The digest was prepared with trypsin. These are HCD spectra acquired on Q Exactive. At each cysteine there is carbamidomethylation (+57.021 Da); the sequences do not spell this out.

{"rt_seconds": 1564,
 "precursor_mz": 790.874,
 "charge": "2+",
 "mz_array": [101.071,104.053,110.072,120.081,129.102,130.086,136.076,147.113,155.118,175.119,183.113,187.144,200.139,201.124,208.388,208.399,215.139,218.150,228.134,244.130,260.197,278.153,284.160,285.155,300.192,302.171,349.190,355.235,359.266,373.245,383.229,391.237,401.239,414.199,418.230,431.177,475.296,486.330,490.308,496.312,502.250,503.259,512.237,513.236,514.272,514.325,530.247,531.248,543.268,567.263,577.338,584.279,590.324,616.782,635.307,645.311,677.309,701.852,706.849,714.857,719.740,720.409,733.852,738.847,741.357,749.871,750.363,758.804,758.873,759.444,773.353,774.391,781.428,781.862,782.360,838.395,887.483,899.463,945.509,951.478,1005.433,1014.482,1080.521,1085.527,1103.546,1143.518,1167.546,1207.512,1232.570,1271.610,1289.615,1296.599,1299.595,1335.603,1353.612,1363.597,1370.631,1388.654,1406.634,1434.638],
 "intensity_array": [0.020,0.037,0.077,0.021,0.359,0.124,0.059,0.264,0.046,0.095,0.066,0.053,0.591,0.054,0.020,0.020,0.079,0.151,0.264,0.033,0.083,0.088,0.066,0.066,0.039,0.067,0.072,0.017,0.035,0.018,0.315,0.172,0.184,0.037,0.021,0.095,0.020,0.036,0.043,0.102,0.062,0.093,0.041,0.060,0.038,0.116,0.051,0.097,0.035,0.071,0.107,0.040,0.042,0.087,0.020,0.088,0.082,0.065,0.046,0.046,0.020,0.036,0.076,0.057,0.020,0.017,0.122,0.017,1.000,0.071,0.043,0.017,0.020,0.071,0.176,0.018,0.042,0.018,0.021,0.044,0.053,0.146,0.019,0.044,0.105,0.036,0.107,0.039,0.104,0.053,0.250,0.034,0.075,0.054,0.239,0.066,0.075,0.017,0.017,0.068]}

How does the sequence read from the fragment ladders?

With a charge of 2+, the precursor at m/z 790.874 amounts to 1579.733 Da as a neutral molecule.

y ladder, starting at 19.018 for water plus a proton, read from the C-terminus:
y1 147.113: +128.095 = K
y2 218.150: +71.037 = A
y3 349.190: +131.040 = M
y5 567.263: +218.073 = a mass that would fit A + M(+15.99), or M + S
y7 838.395: +271.132 = a mass that would fit D + R
y8 951.478: +113.083 = L/I
y9 1080.521: +129.043 = E
y10 1167.546: +87.025 = S
y11 1296.599: +129.053 = E
y12 1353.612: +57.013 = G
Final y -> MH+: 227.13 = a mass that would fit A + R, or L/I + N, or Q + V

b fragments, read from the N-terminus, starting with one proton (1.007):
b2 228.134: +227.127 = a mass that would fit A + R, or L/I + N, or Q + V
b3 285.155: +57.021 = G
b4 414.199: +129.044 = E
b 899.463: +485.264 = an unresolved gap
b 1014.482: +115.019 = D
b 1085.527: +71.045 = A
b 1232.570: +147.043 = M(+15.99)
b 1363.597: +131.027 = M
b 1434.638: +71.041 = A
Gap from the last b ion to MH+ - H2O: 128.09 = K

The complement of y 838.395 lies 156.11 from b 899.463: R

Partial sequence: (227.127 Da)GESELRDAM[+15.9949]MAK. L = Leu or Ile.

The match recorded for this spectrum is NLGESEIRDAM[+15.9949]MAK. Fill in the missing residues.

227.127: NL, 227.127 by calculation
Its calculated mass is 1579.733 Da, and the precursor gives 1579.733.

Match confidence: confident
Annotated peaks: y1 (147.113); y2 (218.150); y3 (349.190); y5 (567.263); y7 (838.395); y8 (951.478); y9 (1080.521); y10 (1167.546); y10 2+ (584.279); y11 (1296.599); y12 (1353.612); y12 2+ (677.309); y13 2+ (733.852); b2 (228.134); b3 (285.155); b4 (414.199); b8 (899.463); b9 (1014.482); b10 (1085.527); b10 2+ (543.268); b11 (1232.570); b11 2+ (616.782); b12 (1363.597); b13 (1434.638); y1-H2O (129.102); y1-NH3 (130.086); y2-NH3 (201.124); y7-CH4SO (774.391); y10-CH4SO (1103.546); y12-CH4SO (1289.615); y12-H2O (1335.603); y12-CH4SO 2+ (645.311); y13-CH4SO 2+ (701.852); b12-CH4SO (1299.595); b13-CH4SO (1370.631); a2 (200.139); a13 (1406.634); precursor-CH4SO 2+ (758.873); precursor-H2O 2+ (781.862); precursor-NH3 2+ (782.360); Imm-M (104.053)